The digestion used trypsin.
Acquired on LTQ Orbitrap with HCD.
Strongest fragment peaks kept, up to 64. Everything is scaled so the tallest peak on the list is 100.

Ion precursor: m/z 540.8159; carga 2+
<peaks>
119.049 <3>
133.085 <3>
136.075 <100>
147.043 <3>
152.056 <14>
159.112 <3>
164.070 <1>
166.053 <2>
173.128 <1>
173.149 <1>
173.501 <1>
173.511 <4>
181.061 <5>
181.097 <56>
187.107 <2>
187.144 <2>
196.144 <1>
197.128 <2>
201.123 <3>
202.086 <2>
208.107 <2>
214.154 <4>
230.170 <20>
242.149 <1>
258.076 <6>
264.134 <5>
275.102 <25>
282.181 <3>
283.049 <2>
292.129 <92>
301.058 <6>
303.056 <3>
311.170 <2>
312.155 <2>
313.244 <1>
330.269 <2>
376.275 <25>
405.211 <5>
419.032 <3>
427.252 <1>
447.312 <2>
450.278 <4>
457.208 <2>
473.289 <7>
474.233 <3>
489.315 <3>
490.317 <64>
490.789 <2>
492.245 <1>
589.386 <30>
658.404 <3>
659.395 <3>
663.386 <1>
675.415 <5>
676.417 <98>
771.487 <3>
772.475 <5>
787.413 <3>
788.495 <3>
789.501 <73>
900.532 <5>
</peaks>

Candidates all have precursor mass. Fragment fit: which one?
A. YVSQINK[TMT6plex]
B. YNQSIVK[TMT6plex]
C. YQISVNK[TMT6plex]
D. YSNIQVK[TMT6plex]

YQISVNK[TMT6plex], listed as C. Matching the b and y ions to the spectrum gives 2 for A, 1 for B, 8 for C and 1 for D.

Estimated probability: 0.99
Fragment matches: 136.075 [imm Y]; 159.112 [int SV-CO]; 173.128 [int IS-CO]; 187.107 [int SV]; 201.123 [int IS]; 214.154 [int QI-CO]; 230.170 [whole tag]; 242.149 [int QI]; 264.134 [a2]; 275.102 [b2-NH3]; 292.129 [b2]; 376.275 [y1]; 405.211 [b3]; 450.278 [y6-H2O^2]; 473.289 [y2-NH3]; 474.233 [b4-H2O]; 490.317 [y2]; 492.245 [b4]; 589.386 [y3]; 658.404 [y4-H2O]; 659.395 [y4-NH3]; 676.417 [y4]; 771.487 [y5-H2O]; 772.475 [y5-NH3]; 789.501 [y5]; 900.532 [y6-NH3]